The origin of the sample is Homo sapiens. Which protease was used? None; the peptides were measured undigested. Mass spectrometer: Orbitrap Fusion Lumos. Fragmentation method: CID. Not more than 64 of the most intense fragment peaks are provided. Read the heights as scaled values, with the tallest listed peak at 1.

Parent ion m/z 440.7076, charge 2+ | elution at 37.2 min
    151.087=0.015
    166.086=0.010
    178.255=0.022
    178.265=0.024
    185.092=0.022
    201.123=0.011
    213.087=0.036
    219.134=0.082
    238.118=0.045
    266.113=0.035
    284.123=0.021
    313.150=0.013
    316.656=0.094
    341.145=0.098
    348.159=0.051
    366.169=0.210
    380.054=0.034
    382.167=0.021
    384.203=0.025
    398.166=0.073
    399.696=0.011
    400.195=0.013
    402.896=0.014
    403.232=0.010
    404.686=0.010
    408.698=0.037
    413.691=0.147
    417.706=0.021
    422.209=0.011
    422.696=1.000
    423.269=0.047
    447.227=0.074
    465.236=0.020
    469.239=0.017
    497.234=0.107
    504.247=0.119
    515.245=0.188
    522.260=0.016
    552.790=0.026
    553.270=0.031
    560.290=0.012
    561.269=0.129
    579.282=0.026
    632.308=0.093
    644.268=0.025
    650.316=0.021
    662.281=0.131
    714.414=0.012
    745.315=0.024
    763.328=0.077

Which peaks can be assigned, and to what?
y2-H2O (201.123); b2-H2O (213.087); y2 (219.134); b3-H2O (284.123); b4-H2O (341.145); y3-H2O (348.159); y3 (366.169); b5-H2O (398.166); y4-H2O (447.227); y4 (465.236); b6-H2O (497.234); y5-H2O (504.247); b6 (515.245); y5 (522.260); y6-H2O (561.269); y6 (579.282); y7-H2O (632.308); b7-H2O (644.268); y7 (650.316); b7 (662.281); b8-H2O (745.315); b8 (763.328)

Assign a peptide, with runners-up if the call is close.
ETAGGVM[Oxidation]TV
Reliability: 0.99
Competing matches: none close

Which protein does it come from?
Heat shock cognate 71 kDa protein (HSPA8, P11142), residues 404 to 412.

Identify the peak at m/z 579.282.
What appears at m/z 579.282 is y6, namely the last 6 residues (GGVMTV), charge 1+.